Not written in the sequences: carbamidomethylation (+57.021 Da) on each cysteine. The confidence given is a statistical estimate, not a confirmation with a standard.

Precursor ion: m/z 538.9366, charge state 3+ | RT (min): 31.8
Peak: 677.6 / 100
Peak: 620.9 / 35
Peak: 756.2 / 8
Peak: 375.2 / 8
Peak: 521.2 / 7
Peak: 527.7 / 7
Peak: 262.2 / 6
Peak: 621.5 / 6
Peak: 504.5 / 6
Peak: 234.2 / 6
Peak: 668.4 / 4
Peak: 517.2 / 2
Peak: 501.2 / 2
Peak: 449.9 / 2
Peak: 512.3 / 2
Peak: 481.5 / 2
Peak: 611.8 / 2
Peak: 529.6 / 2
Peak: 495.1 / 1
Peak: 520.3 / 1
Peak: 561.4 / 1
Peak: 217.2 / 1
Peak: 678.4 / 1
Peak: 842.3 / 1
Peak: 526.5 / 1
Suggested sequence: NFLGREPSSDAFFK
Assignment confidence: 0.90
Formula: C74H107N19O22; Calculated mass: 1613.7838 Da; Matched intensity: 75%; Cleavages seen: 3 of 13; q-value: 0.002; From protein: Thimet oligopeptidase A, putative (Tb07.8P12.250, Q57U35); Position in protein: 668-681; Precursor neutral mass: 1613.788 Da; Residues the ladder does not order: G4-K14
What each peak is:
  677.6 y12++
  620.9 y11++
  375.2 b3
  262.2 b2
  234.2 a2
  668.4 y12-H2O++
  501.2 y13+++

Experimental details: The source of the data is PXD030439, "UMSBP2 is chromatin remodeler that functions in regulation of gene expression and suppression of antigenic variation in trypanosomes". The biological material was derived from Trypanosoma brucei. The sample: material: cell lysate; treatment: affinity pull-down with TbUMSBP2 bait; extract: high-salt eluate, SDS-PAGE gel band, tryptic digest. Proteins were proteolysed with trypsin. Spectra were recorded on LTQ Orbitrap using CID fragmentation. Fragment m/z values are accurate only to about 0.5.